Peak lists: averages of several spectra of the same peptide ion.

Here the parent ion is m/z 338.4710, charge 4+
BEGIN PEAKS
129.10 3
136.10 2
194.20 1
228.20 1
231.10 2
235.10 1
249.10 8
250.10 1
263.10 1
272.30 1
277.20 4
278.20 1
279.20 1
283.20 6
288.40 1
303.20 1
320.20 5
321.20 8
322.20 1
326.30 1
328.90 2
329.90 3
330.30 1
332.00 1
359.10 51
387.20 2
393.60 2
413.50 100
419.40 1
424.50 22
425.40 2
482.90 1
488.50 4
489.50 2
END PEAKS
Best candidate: IYVKPLLHVIR (prob. 99%)
Modifications: none | Formula: C66H111N17O13 | Intensity explained: 78% | Bond coverage: 4 of 10 | From protein: Bifunctional purine biosynthetic protein ADE1 (ade1, P20772) | Residues whose order the peaks leave open: P5-R11
Interpreted peaks:
mz,ion
424.50,y7 2+
488.50,y8 2+ +K
359.10,y9 3+ +V
413.50,y10 3+ +Y
277.20,b2 +IY
249.10,a2
136.10,imm. Y

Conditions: organism=Schizosaccharomyces pombe. Frag. method: CID. Fragment m/z values are accurate only to about 0.5.